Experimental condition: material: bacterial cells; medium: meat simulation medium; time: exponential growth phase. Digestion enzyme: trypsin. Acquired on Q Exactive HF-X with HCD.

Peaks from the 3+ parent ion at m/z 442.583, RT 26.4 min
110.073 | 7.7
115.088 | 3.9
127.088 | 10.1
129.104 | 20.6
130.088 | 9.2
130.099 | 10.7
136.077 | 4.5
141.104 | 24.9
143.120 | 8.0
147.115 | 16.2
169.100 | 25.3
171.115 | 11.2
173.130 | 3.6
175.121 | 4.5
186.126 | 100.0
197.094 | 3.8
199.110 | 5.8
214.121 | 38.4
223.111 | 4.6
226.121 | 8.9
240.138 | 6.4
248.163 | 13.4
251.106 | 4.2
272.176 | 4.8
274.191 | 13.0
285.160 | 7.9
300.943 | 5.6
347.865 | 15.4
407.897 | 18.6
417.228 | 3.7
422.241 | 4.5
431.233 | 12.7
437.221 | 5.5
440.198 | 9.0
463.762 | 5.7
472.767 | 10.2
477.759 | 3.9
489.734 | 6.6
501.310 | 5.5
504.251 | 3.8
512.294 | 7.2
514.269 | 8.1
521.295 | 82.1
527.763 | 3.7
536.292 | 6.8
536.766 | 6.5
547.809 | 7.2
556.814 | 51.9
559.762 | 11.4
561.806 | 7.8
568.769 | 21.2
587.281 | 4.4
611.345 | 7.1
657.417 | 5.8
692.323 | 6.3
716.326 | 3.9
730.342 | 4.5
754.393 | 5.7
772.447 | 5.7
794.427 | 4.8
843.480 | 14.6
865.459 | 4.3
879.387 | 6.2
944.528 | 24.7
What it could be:
* NVAPTADRPGVTK [99%]
Modified residues: none; Calculated monoisotopic mass: 1324.7099 Da; Explained intensity: 67%; Bonds covered: 9 of 12; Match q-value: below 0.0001; Residues whose order the peaks leave open: N1-V2, P9-V11
Assigned peaks: 147.115 is y1, 248.163 is y2, 501.310 is y5, 657.417 is y6, 772.447 is y7, 843.480 is y8, 422.241 is y8²⁺, 944.528 is y9, 472.767 is y9²⁺, 521.295 is y10²⁺, 347.865 is y10³⁺, 556.814 is y11²⁺, 214.121 is b2, 285.160 is b3, 129.104 is y1-H2O, 130.088 is y1-NH3, 463.762 is y9-H2O²⁺, 512.294 is y10-H2O²⁺, 547.809 is y11-H2O²⁺, 197.094 is b2-NH3, 536.292 is b6-H2O, 186.126 is a2, 141.104 is AP-CO internal, 143.120 is VA-CO internal, 169.100 is AP internal, 171.115 is VA internal, 199.110 is PT internal